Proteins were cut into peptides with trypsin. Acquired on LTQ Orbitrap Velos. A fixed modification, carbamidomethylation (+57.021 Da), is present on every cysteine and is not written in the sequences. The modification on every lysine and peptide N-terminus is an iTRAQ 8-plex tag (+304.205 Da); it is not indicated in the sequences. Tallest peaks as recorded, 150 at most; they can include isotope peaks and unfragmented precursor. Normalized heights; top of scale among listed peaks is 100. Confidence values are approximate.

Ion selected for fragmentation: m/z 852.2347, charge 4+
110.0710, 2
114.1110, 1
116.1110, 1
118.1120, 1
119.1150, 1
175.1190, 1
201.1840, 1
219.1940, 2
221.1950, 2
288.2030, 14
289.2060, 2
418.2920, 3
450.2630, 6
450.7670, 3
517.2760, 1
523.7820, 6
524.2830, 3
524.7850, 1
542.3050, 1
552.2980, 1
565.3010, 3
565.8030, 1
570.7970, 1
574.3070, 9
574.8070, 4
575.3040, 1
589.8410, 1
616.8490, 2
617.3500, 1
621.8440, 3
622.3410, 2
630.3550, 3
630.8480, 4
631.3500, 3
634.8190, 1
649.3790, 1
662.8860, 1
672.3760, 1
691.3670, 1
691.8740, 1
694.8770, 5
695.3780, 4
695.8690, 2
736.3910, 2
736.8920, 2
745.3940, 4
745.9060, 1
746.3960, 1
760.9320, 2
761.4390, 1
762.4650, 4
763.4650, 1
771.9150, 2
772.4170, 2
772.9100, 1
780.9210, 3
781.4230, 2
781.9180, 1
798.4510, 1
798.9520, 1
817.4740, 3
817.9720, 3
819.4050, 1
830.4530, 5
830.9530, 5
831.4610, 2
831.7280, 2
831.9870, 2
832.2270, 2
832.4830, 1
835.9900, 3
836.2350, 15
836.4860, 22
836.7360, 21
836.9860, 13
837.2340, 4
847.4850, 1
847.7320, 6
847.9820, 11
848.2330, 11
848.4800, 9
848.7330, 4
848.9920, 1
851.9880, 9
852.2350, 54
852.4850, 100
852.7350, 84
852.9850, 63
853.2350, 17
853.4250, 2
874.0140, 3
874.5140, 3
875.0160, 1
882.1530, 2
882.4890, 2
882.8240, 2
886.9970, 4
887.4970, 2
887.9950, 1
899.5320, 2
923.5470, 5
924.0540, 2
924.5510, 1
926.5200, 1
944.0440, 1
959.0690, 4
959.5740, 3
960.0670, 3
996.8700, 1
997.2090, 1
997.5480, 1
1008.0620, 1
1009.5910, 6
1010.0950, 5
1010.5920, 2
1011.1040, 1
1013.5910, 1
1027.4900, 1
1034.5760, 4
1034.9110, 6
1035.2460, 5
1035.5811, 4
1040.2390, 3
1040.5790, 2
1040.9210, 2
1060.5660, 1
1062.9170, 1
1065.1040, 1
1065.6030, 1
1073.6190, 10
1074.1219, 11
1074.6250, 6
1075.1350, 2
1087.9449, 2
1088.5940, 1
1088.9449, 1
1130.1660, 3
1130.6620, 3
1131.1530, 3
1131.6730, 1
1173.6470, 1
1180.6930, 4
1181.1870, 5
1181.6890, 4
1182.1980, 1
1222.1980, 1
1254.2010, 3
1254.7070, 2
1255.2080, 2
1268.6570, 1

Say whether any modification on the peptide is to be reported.
Yes. What should be reported: oxidation on M7.

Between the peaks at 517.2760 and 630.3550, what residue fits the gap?
It works out to 113.0790, which fits leucine or isoleucine (L/I) (residue mass 113.0841).

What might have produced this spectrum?
ISGSLHM[Oxidation]TIQTAVLIETLKDLGGDIR - 0.99

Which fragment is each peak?
y1: 175.1190
y2: 288.2030
y5: 517.2760
y6: 630.3550
y7: 745.3940
y11++: 760.9320
y12++: 817.4740
y13++: 874.0140
y14++: 923.5470
y15++: 959.0690
y16++: 1009.5910
y17++: 1073.6190
y18++: 1130.1660
y19++: 1180.6930
y20++: 1254.2010
y21+++: 882.1530
y25+++: 996.8700
b1: 418.2920
b4: 649.3790
b5: 762.4650
b6: 899.5320
b6++: 450.2630
b7++: 523.7820
b8++: 574.3070
b9++: 630.8480
b10++: 694.8770
b12++: 780.9210
b13++: 830.4530
b14++: 886.9970
b16++: 1008.0620
b24+++: 1040.2390
y17-NH3++: 1065.1040
y20-CH4SO++: 1222.1980
b8-H2O++: 565.3010
b9-H2O++: 621.8440
b11-H2O++: 736.3910
b12-H2O++: 771.9150
b12-NH3++: 772.4170
precursor-CH4SO++++: 836.2350
precursor-H2O++++: 847.7320
precursor-NH3++++: 847.9820
precursor++++: 852.2350
immonium H: 110.0710
reporter ion: 114.1110
reporter ion: 116.1110
reporter ion: 118.1120
reporter ion: 119.1150
y2 13C: 289.2060
b6++ 13C: 450.7670
b7++ 13C: 524.2830
b7++ 13C2: 524.7850
b8-H2O++ 13C: 565.8030
b8++ 13C: 574.8070
b8++ 13C2: 575.3040
b9-H2O++ 13C: 622.3410
b9++ 13C: 631.3500
b10++ 13C: 695.3780
b11-H2O++ 13C: 736.8920
y7 13C: 746.3960
y11++ 13C: 761.4390
b5 13C: 763.4650
b12++ 13C: 781.4230
b12++ 13C2: 781.9180
y12++ 13C: 817.9720
b13++ 13C: 830.9530
b13++ 13C2: 831.4610
precursor-CH4SO++++ 13C: 836.4860
precursor-CH4SO++++ 13C2: 836.7360
precursor-CH4SO++++ 13C3: 836.9860
precursor-NH3++++ 13C: 848.2330
precursor-NH3++++ 13C2: 848.4800
precursor-NH3++++ 13C3: 848.7330
precursor++++ 13C: 852.4850
precursor++++ 13C2: 852.7350
precursor++++ 13C3: 852.9850
y13++ 13C: 874.5140
y13++ 13C2: 875.0160
y21+++ 13C: 882.4890
y21+++ 13C2: 882.8240
b14++ 13C: 887.4970
b14++ 13C2: 887.9950
y14++ 13C: 924.0540
y14++ 13C2: 924.5510
y15++ 13C: 959.5740
y15++ 13C2: 960.0670
y25+++ 13C: 997.2090
y25+++ 13C2: 997.5480
y16++ 13C: 1010.0950
y16++ 13C2: 1010.5920
b24+++ 13C: 1040.5790
b24+++ 13C2: 1040.9210
y17-NH3++ 13C: 1065.6030
y17++ 13C: 1074.1219
y17++ 13C2: 1074.6250
y17++ 13C3: 1075.1350
y18++ 13C: 1130.6620
y19++ 13C: 1181.1870
y19++ 13C2: 1181.6890
y19++ 13C3: 1182.1980
y20++ 13C: 1254.7070
y20++ 13C2: 1255.2080

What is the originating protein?
Adenosylhomocysteinase (PHATRDRAFT_18319, B7FT14), residues 49 to 74.

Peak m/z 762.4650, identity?
m/z 762.4650 is identified as b5, representing the first 5 residues (ISGSL), charge 1+.